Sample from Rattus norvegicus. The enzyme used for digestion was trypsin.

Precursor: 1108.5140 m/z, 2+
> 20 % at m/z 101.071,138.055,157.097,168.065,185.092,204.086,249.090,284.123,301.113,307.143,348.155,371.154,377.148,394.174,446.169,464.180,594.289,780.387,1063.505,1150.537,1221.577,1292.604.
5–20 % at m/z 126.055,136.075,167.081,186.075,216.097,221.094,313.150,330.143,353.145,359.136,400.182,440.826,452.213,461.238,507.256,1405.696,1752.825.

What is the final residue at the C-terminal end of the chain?
Lysine, K.

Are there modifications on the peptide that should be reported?
Yes, it has oxidation on M1 and carbamidomethylation on C20.

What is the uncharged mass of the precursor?
The neutral mass is 2215.013 Da, from (m/z − 1.00728) × 2.

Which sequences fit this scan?
M(+15.99)TQSPSYLAASPGESVSISC(+57.02)K (secure)

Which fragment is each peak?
{"y2": 307.143, "y3": 394.174, "y4": 507.256, "y5": 594.289, "y7": 780.387, "y10": 1063.505, "y11": 1150.537, "y12": 1221.577, "y13": 1292.604, "y14": 1405.696, "b2": 249.090, "b3": 377.148, "b4": 464.180, "b2-CH4SO": 185.092, "b3-CH4SO": 313.150, "b3-H2O": 359.136, "b4-CH4SO": 400.182, "b4-H2O": 446.169, "a2": 221.094, "QS internal": 216.097, "PGE internal": 284.123, "PSY-H2O internal": 330.143, "PSY internal": 348.155, "SPGE internal": 371.154, "PSYL internal": 461.238, "imm Q": 101.071, "imm Y": 136.075}

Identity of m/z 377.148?
The peak at m/z 377.148 comes from b3, that is, the first 3 residues (MTQ), charge 1+.

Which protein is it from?
Ig kappa chain V region S211 (P01681), residues 4 to 24; the same sequence is also encoded elsewhere (other genes: 3).